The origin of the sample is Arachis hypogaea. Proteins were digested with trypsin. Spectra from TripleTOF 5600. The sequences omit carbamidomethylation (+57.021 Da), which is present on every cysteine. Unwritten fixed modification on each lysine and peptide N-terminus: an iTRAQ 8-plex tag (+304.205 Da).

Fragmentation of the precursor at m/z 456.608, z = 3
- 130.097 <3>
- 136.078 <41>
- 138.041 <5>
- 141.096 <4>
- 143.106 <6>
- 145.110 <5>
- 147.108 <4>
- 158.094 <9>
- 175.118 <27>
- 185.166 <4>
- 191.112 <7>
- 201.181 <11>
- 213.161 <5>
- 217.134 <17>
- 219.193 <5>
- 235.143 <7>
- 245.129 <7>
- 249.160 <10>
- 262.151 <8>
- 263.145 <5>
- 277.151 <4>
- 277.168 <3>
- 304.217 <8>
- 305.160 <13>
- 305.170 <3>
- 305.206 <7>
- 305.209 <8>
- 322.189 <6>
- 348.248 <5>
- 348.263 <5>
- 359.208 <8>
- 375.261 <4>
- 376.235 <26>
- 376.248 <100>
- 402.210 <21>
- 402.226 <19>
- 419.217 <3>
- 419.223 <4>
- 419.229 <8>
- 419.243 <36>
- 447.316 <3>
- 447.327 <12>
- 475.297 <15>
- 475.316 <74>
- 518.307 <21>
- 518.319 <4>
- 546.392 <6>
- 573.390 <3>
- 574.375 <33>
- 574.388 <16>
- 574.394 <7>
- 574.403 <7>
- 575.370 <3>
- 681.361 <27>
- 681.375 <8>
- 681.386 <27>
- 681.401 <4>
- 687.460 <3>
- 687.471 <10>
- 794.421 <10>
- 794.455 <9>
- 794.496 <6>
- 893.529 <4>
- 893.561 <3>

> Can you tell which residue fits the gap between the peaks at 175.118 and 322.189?
The peaks are 147.071 apart, matching phenylalanine (F) with residue mass 147.068.

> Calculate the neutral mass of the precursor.
(m/z − 1.00728) × 3 = 1366.802 Da.

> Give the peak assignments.
y1+: 175.118
y2+: 322.189
y3+: 419.243
y4+: 518.307
y5+: 681.375
y6+: 794.455
y7+: 893.529
b1+: 376.248
b2+: 475.316
b3+: 574.388
b4+: 687.471
y1-NH3+: 158.094
y2-NH3+: 305.160
y3-NH3+: 402.210
a1+: 348.248
a2+: 447.327
a3+: 546.392
int(VI-CO): 185.166
int(VI): 213.161
int(PF-CO): 217.134
int(PF): 245.129
imm Y: 136.078

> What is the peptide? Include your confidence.
1) AVVIYVPFR (0.99)

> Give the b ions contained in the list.
b1, b2, b3 and b4.

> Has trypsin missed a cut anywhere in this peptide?
The peptide contains none.